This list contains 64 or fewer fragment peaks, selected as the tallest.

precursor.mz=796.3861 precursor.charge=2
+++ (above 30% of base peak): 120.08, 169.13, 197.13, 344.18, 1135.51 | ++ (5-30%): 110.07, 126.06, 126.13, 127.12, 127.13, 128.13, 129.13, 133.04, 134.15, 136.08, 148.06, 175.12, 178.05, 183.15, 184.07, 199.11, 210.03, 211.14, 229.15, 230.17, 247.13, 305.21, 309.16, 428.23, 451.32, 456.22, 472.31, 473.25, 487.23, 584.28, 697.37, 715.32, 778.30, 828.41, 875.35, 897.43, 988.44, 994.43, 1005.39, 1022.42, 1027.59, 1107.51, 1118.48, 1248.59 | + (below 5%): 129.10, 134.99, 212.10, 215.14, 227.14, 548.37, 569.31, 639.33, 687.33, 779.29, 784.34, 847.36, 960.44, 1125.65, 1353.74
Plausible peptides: {"IPPNFQMC(+57.02)FIPVE": "firm, 99%"}
PTMs: carbamidomethylation on C8
Chemical formula: C74H110N16O19S2
Theoretical neutral mass: 1590.7575 Da
Precursor error: +0.1 ppm
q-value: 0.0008
Neutral mass: 1590.758 Da
Stretches of unproven order: I1-P2, P3-F5
Peak assignments: 344.18: y3; 120.08: immonium F; 1135.51: b9; 584.28: int PPNFQ; 247.13: y2; 1107.51: a9; 715.32: int PPNFQM; 828.41: b7; 988.44: b8; 456.22: int PPNF; 133.04: immonium C(cam); 183.15: a2; 697.37: b6; 211.14: b2; 309.16: int PPN; 148.06: y1; 487.23: int PNFQ; 1118.48: b9-NH3; 1248.59: b10; 778.30: int PNFQMC(+57.02); 960.44: a8; 569.31: b5

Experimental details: The study covers Acyrthosiphon pisum and Mus musculus. Carbonate membrane enrichment, NEM blocking of free cysteines, Lys-C/trypsin digestion, TMTpro labelling, SDC acid precipitation, DTT de-palmitoylation and iodoacetamide alkylation, high-pH RP fractionation into 20 fractions; nanoLC C18, Orbitrap Exploris 480, HCD. Sample details: material: tissue membrane protein fraction (pooled TMT mix of six tissues); tmt channels: kidney, heart, brain, liver, brown adipose tissue, white adipose tissue (2 replicates each), tissue mixture; extract: SDC-ACE enriched de-palmitoylated peptides; method: TMTpro labelling, high pH RP fractionation, Orbitrap Exploris 480, HCD; fraction: high pH fraction 03. The protease here was trypsin. These are HCD spectra.